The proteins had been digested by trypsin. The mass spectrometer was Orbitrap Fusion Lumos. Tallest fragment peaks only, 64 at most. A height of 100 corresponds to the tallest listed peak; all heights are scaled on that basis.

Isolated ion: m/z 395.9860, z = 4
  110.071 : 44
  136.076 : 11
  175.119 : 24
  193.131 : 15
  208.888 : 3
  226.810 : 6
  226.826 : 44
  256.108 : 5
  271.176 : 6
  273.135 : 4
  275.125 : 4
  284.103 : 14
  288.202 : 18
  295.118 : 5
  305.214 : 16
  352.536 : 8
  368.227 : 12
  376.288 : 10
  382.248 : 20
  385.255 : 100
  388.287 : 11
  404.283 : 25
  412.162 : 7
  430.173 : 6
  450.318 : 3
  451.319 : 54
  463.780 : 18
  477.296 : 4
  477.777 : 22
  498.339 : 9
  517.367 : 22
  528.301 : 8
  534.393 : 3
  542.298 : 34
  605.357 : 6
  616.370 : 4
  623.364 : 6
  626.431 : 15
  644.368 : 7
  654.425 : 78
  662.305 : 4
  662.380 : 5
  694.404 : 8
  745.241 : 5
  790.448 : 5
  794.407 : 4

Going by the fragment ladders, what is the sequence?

The precursor sits at m/z 395.9860 with charge 4+, so the neutral mass is 1579.915 Da.

y fragments, read from the C-terminus, starting with one water and one proton (19.018):
y1 175.119: +156.101 = R
y2 288.202: +113.083 = L/I
y3 385.255: +97.053 = P
y4 498.339: +113.084 = L/I
y6 790.448: +292.109 = a gap consistent with E + Y
Whole peptide (MH+) minus the last y ion: 790.47 = a stretch of undetermined residues

For the b series, read from the N-terminus and start from a proton (1.007):
b1 404.283: +403.276 = V with the terminal +304.21
b2 517.367: +113.084 = L/I
b3 654.425: +137.058 = H

b 654.425 plus y 790.448 differs from the neutral mass plus two protons by 137.06 = H

From these steps alone: (+304.21)-VLHH<292.109>LPLR. L stands for leucine or isoleucine, which have the same mass.

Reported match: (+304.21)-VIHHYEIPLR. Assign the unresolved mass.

The gap of 292.109 is YE, calculated 292.106.
Total: 1579.916 Da calculated, 1579.915 Da from the precursor.

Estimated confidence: very strong, 99%
Identified fragments: 385.255 [y_3], 654.425 [b_3], 110.071 [imm(H)], 542.298 [b_6++], 404.283 [b_1], 175.119 [y_1], 477.777 [b_5++], 517.367 [b_2], 288.202 [y_2], 305.214 [tag ion], 193.131 [y_3++], 626.431 [a_3], 368.227 [y_3-NH3], 136.076 [imm(Y)], 376.288 [a_1], 498.339 [y_4], 412.162 [HYE-H2O internal], 430.173 [HYE internal], 271.176 [y_2-NH3], 790.448 [y_6], 275.125 [HH internal]